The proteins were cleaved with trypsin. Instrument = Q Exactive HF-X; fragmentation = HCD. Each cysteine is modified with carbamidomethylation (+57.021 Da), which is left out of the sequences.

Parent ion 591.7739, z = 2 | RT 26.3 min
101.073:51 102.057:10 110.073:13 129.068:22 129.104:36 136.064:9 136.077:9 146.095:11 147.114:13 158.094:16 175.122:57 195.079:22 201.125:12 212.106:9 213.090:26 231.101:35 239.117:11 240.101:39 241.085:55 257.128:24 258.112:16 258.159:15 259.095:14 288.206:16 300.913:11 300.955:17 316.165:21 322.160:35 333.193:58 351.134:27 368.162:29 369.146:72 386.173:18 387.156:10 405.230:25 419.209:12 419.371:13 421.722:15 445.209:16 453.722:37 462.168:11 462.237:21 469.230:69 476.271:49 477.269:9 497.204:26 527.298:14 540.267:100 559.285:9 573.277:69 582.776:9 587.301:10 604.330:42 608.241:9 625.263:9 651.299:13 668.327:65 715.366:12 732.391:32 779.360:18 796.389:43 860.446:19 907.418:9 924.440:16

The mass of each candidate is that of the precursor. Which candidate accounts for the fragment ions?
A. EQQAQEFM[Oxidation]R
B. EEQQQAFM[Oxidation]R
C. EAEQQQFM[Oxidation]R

The answer is B.

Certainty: almost certain, 99%
What each peak is: 101.07 = imm. Q, 102.06 = a1, 158.09 = y1-NH3, 175.12 = y1, 231.10 = a2, 240.10 = EQ-H2O internal, 241.09 = b2-H2O, 257.13 = QQ internal, 258.11 = EQ internal, 258.16 = y2-CH4SO, 259.10 = b2, 322.16 = y2, 368.16 = EQQ-H2O internal, 369.15 = b3-H2O, 386.17 = EQQ internal, 387.16 = b3, 405.23 = y3-CH4SO, 469.23 = y3, 476.27 = y4-CH4SO, 497.20 = b4-H2O, 540.27 = y4, 604.33 = y5-CH4SO, 625.26 = b5-H2O, 651.30 = y5-NH3, 668.33 = y5, 732.39 = y6-CH4SO, 779.36 = y6-NH3, 796.39 = y6, 860.45 = y7-CH4SO, 907.42 = y7-NH3, 924.44 = y7